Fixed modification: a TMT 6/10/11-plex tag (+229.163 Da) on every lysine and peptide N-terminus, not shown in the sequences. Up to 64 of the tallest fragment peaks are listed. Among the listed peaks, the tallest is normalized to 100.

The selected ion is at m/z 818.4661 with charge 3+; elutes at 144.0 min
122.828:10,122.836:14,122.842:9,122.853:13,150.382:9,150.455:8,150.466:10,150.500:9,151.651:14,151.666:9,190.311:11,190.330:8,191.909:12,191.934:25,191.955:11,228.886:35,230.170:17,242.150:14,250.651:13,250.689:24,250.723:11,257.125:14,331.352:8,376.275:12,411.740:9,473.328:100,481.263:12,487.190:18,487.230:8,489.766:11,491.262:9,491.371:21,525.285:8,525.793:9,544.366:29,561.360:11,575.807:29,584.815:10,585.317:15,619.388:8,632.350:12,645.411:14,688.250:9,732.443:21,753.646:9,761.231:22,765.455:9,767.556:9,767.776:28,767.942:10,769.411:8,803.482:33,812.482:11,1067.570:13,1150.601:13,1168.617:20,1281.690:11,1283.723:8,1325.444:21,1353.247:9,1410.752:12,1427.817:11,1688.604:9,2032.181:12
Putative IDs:
* IFAGFGSSATIQQIASTAPK: very strong, 99%
Formula: C106[13C]8H183N25[15N]2O32
Precursor error: +1.4 ppm
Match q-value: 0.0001
Order not shown by the fragments: I1-A3, G4-F5, G6-A9, Q12-I14
Annotated peaks: 473.328 = y_2, 803.482 = y_6, 544.366 = y_3, 732.443 = y_5, 1168.617 = b_10, 230.170 = whole tag, 645.411 = y_4, 1067.570 = b_9, 1150.601 = b_10-H2O, 376.275 = y_1, 1281.690 = b_11, 561.360 = b_3, 765.455 = b_5

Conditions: Derived from Lacticaseibacillus rhamnosus. Experimental condition: strain: BS-Pro-8 (KCTC 15876BP); material: bacterial vesicles (extracellular vesicles and cell-derived vesicles, pooled); method: TMT 6-plex, nano-LC C18, Orbitrap Exploris 480; tmt channels: extracellular vesicles and cell-derived vesicles. Digestion of the proteins employed trypsin. Precursor fragmentation: HCD.